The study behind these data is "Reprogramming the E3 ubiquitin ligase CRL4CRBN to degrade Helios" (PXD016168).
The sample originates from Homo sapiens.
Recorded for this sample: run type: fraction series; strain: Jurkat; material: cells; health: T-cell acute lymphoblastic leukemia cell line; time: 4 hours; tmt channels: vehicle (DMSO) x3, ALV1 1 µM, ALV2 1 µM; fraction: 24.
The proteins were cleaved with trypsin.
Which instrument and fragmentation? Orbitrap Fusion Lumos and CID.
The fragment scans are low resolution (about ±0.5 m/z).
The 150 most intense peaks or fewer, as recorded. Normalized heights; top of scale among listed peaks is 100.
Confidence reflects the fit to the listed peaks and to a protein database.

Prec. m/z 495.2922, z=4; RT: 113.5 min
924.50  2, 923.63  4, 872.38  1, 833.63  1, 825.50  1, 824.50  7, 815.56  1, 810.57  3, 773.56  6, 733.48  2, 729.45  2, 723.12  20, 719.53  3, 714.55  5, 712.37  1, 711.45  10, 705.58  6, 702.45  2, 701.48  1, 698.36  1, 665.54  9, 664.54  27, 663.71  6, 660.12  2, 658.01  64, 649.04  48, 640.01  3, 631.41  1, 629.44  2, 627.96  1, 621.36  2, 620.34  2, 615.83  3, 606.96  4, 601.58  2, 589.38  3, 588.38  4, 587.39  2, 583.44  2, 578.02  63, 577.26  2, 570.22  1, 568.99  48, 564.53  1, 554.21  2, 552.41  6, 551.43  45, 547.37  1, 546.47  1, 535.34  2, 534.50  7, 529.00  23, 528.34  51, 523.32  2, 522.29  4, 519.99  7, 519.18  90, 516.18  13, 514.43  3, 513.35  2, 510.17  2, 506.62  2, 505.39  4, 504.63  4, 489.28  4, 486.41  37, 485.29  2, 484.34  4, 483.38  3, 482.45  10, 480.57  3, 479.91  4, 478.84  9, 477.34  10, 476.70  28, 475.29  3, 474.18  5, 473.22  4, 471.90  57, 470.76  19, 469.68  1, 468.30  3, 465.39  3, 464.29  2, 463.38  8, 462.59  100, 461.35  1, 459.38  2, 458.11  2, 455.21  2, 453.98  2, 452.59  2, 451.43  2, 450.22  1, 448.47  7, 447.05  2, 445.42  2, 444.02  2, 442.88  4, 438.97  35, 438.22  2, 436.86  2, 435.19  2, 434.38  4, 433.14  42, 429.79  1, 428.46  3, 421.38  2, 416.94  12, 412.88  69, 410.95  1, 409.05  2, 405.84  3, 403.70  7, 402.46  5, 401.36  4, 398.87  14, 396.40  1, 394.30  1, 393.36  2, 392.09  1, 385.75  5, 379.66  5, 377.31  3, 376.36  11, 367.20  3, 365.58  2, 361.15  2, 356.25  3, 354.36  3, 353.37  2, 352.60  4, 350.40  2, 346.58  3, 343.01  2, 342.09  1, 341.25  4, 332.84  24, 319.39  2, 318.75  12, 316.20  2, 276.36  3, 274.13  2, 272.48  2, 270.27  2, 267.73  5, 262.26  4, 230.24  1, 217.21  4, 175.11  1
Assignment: LRAPIIC(+57.02)VLGHVDTGK(+229.16) (very strong, 99%)
Chemical formula: C85[13C]4H153N24[15N]O23S
Theoretical neutral mass: 1977.1396 Da
Share of listed intensity explained: 53%
Bond coverage: 9 of 15
Source protein: Eukaryotic translation initiation factor 5B (EIF5B, O60841)
Peak annotations:
462.59	b(8)++
519.18	b(9)++
412.88	b(7)++
658.01	y(10)++
578.02	y(9)++
471.90	y(7)++
528.34	y(8)++
551.43	b(5)+
438.97	y(10)+++
664.54	b(6)+
332.84	b(6)++
723.12	b(13)++
516.18	b(14)+++
376.36	y(1)+
482.45	b(13)+++
824.50	b(7)+
552.41	b(5)+ iso1
923.63	b(8)+
341.25	b(3)+
377.31	y(1)+ iso1
924.50	b(8)+ iso1
825.50	b(7)+ iso1